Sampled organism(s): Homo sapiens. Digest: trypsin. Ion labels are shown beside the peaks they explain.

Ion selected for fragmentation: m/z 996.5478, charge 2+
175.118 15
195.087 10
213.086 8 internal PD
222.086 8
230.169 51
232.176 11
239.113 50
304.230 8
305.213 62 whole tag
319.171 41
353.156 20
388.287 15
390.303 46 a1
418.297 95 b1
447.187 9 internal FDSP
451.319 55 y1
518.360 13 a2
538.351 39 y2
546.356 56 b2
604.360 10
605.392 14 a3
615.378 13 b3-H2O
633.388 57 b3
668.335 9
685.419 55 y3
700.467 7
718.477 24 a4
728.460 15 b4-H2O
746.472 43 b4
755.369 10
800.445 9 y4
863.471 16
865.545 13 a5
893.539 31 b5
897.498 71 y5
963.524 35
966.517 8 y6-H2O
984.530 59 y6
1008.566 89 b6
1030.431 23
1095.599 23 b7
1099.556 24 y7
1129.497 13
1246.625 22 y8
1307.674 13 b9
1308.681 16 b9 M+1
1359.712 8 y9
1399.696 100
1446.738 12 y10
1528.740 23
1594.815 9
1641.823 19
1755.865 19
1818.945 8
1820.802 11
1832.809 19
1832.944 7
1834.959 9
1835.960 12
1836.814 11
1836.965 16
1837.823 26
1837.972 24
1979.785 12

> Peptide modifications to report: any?
Yes, as follows: a TMTpro tag on the N-terminus and a TMTpro tag on K12.

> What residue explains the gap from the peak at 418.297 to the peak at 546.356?
The observed gap, 128.059, agrees with the residue mass of glutamine (Q), 128.059.

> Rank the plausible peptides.
[TMTpro]-LQSLFDSPDFSK[TMTpro]
Probability: 99%